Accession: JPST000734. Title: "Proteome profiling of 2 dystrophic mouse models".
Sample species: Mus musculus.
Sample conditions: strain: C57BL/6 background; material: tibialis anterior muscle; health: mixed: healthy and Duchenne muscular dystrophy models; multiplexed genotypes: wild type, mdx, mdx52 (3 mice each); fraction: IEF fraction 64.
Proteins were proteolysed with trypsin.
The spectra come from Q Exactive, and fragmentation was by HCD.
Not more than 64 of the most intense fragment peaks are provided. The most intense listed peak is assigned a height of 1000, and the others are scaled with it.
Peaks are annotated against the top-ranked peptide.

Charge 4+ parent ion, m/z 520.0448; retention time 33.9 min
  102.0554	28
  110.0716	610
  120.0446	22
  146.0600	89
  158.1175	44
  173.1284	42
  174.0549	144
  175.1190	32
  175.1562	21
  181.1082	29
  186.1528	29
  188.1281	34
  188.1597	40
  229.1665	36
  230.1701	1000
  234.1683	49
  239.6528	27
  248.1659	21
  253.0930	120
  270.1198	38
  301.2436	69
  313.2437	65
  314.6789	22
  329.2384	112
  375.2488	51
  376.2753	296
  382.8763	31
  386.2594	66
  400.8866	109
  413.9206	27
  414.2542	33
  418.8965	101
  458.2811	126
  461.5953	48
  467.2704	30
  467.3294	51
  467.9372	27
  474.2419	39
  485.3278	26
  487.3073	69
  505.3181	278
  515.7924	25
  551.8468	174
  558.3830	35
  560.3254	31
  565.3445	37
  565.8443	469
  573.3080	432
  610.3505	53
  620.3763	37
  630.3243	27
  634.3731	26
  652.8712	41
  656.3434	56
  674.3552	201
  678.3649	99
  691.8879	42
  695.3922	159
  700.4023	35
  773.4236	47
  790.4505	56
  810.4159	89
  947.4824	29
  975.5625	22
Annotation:
376.28	y1
505.32	y2
695.39	y3
810.42	y4
947.48	y5
474.24	y5^2
652.87	y6^2
329.24	b1
458.28	b2
573.31	b3
674.36	b4
773.42	b5
565.84	b6^2
634.37	b7^2
691.89	b8^2
461.60	b8^3
487.31	y2-H2O
678.36	y3-NH3
656.34	b4-H2O
301.24	a1
515.79	p-NH3^4
253.09	int. HD
558.38	int. TVK[+229.1629]
610.35	int. K[+229.1629]HD
102.06	imm(E)
110.07	imm(H)
230.17	cleaved tag
Proposed sequence: [+229.1629]-VEDTVK[+229.1629]HDW[+3.9949]EK[+229.1629]
Est. probability: 90%
Mods: a TMT 6/10/11-plex tag on the N-terminus, a TMT 6/10/11-plex tag on K6, oxidation to kynurenine on W9 and a TMT 6/10/11-plex tag on K11
Formula: C84[13C]12H152N19[15N]3O28
Precursor error: +2.0 ppm
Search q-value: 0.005
From protein: Thioredoxin reductase 1, cytoplasmic (Txnrd1, Q9JMH6)
Location: 204-214
Taxon: Mus musculus
Neutral mass: 2076.150 Da